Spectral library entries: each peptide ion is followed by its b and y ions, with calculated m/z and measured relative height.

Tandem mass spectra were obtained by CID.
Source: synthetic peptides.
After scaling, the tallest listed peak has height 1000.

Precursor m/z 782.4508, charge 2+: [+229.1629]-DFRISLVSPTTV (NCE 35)
345.197:313 [b1+]
417.234:104 [y4+]
481.287:104 [b6++]
492.266:45 [b2+]
504.266:90 [y5+]
530.821:179 [b7++]
574.337:224 [b8++]
603.335:30 [y6+]
610.356:30 [y11++]
622.864:30 [b9++]
648.367:134 [b3+]
673.388:403 [b10++]
716.419:104 [y7+]
723.911:1000 [b11++]
761.451:119 [b4+]
803.451:60 [y8+]
848.483:45 [b5+]
916.535:30 [y9+]
961.567:75 [b6+]
1060.635:284 [b7+]
1072.636:45 [y10+]
1147.667:209 [b8+]
1219.704:567 [y11+]
1345.768:30 [b10+]

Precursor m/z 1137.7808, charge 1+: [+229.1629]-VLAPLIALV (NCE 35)
329.239:30 [b1+]
442.323:160 [b2+]
513.360:480 [b3+]
610.413:40 [b4+]
625.428:70 [y6+]
696.465:20 [y7+]
723.497:310 [b5+]
809.549:30 [y8+]
836.581:650 [b6+]
907.618:830 [b7+]
1020.702:1000 [b8+]

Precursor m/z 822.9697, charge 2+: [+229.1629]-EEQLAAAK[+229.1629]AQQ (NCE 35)
359.213:80 [b1+]
488.255:160 [b2+]
616.314:220 [b3+]
650.387:520 [b8++]
685.906:400 [b9++]
703.430:180 [y4+]
729.398:230 [b4+]
749.935:1000 [b10++]
774.467:210 [y5+]
800.435:320 [b5+]
845.504:200 [y6+]
871.472:180 [b6+]
916.541:280 [y7+]
942.509:130 [b7+]
1029.625:110 [y8+]
1157.684:110 [y9+]
1286.727:60 [y10+]
1299.767:20 [b8+]
1370.804:20 [b9+]

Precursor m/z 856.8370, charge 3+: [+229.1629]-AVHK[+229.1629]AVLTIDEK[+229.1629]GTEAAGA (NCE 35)
301.207:54 [b1+]
400.276:108 [b2+]
447.800:135 [b4++]
483.318:351 [b5++]
519.241:162 [y6+]
532.853:648 [b6++]
537.335:54 [b3+]
576.262:54 [y7+]
589.395:486 [b7++]
639.919:243 [b8++]
696.364:135 [y12++]
752.906:108 [y13++]
753.974:1000 [b10++]
802.441:270 [y14++]
818.495:324 [b11++]
837.959:108 [y15++]
894.593:27 [b4+]
933.520:135 [y8+]
965.630:54 [b5+]
997.124:324 [b12++]
1016.588:135 [y16++]
1025.635:81 [b13++]
1062.563:351 [y9+]
1064.698:81 [b6+]
1076.159:108 [b14++]
1085.118:189 [y17++]
1134.652:135 [y18++]
1140.680:162 [b15++]
1176.199:108 [b16++]
1177.782:243 [b7+]
1290.674:81 [y11+]
1391.914:108 [b9+]
1504.806:81 [y13+]
1506.941:54 [b10+]
1603.874:27 [y14+]
1674.911:27 [y15+]

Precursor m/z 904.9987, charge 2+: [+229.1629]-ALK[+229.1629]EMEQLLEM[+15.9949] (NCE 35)
301.207:14 [b1+]
408.180:14 [y3+]
414.291:28 [b2+]
516.320:28 [b5++]
521.264:28 [y4+]
580.841:69 [b6++]
644.870:236 [b7++]
649.323:14 [y5+]
698.357:28 [y9++]
701.412:486 [b8++]
754.899:56 [y10++]
757.954:625 [b9++]
771.549:69 [b3+]
778.365:42 [y6+]
822.476:1000 [b10++]
1031.632:42 [b5+]
1038.448:28 [y8+]
1160.675:56 [b6+]
1288.734:42 [b7+]
1395.706:14 [y9+]
1401.818:42 [b8+]
1508.790:14 [y10+]
1514.902:42 [b9+]